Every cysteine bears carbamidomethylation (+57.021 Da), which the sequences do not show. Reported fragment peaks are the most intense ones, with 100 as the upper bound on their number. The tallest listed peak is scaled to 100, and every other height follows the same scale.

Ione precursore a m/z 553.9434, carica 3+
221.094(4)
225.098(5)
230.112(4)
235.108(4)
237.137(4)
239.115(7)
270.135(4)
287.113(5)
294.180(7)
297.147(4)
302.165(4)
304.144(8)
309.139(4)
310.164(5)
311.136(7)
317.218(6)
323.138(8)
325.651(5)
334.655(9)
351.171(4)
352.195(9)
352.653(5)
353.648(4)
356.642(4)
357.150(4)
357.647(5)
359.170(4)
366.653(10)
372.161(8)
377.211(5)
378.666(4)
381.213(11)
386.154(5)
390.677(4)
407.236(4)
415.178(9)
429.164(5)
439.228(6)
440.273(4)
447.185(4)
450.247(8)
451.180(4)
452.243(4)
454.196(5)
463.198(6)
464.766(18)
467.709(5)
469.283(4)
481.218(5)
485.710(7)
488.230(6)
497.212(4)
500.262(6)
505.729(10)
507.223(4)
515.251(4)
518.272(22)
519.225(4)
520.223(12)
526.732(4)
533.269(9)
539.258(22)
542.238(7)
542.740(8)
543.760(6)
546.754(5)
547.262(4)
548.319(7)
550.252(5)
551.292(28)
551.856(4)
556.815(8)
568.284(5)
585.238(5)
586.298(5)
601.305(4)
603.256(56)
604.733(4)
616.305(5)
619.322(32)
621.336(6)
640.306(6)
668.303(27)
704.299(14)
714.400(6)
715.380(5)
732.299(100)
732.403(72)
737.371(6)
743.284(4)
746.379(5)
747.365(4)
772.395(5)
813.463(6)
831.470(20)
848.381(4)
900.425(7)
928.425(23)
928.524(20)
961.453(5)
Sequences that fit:
1. M(ox)RPSDEPVLTHSFK (confident, 99%)
Mods: oxidation on M1; Theoretical neutral mass: 1658.8086 Da; Precursor error: -0.2 ppm; Precursor neutral mass: 1658.808 Da; Residues whose order the peaks leave open: M1-R2, P3-S4, F13-K14
Ion assignments:
ion	m/z
y2	294.18
y3	381.21
y4	518.27
y5	619.32
y5++	310.16
y6	732.40
y7	831.47
y8	928.52
y8++	464.77
b2	304.14
b4	488.23
b5	603.26
b6	732.30
b6++	366.65
b7++	415.18
b8	928.43
b11++	640.31
y4-H2O	500.26
y5-H2O	601.31
y6-H2O	714.40
y6-NH3	715.38
y7-H2O	813.46
y7-H2O++	407.24
b2-NH3	287.11
b5-CH4SO	539.26
b5-H2O	585.24
b6-CH4SO	668.30
b6-H2O++	357.65
a6	704.30
a8	900.43
internal-HS	225.10
internal-SF	235.11
internal-TH	239.12
internal-LTH	352.20
internal-PSDE	429.16
internal-LTHS	439.23
internal-PVLTH	548.32

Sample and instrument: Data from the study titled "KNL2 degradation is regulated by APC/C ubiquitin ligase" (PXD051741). In terms of species, the sample is from Arabidopsis thaliana. GS-tagged KNL2 was affinity-purified on IgG magnetic beads from PSB-D cell extracts, separated by SDS-PAGE, and the gel lanes were sliced and digested in-gel with trypsin. Peptides were run on a C18 nanoLC coupled to a maXis plus UHR-QTOF with DDA and CID. Sample details: extract: IgG bead affinity purification, in-gel tryptic digest. The proteins were cleaved with trypsin. MS used: maXis.